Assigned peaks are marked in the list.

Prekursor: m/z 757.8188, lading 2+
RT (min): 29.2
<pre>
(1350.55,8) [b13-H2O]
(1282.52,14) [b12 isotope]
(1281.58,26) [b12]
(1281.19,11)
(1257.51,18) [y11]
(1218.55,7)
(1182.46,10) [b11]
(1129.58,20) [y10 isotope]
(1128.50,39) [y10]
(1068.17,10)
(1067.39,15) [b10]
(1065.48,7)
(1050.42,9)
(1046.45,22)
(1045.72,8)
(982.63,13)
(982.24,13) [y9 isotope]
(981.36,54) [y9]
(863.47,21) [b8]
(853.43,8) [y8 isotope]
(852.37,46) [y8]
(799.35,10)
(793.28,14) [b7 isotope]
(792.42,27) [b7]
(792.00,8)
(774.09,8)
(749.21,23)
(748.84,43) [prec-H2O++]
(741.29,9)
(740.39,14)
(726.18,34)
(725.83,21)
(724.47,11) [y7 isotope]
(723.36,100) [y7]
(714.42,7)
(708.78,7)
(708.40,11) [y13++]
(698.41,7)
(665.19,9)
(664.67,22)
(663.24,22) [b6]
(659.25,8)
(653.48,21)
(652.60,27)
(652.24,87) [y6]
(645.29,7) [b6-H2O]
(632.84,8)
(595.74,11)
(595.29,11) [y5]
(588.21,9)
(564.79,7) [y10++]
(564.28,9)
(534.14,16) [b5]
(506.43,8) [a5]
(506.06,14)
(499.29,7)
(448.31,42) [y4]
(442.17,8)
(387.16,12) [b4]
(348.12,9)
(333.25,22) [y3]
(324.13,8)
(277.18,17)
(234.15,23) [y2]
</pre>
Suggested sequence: VSAEM(+15.99)EEAGM(+15.99)DVSK (confidence 0.99)
Monoisotopic mass: 1513.6276 Da
Mass error: -3.0 ppm
Cleavages seen: 11 of 13
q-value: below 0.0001
Taxon: Prymnesium parvum
Neutral mass: 1513.623 Da

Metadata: Sample: Prymnesium parvum. Experimental condition: strain: 12B1; material: lyophilized cell pellet; extract: tryptic peptides (urea/SDS lysate). Protease: trypsin. The mass spectrometer used was Orbitrap Fusion, with CID as the fragmentation method. MS2 resolution: low (0.5 m/z tolerance).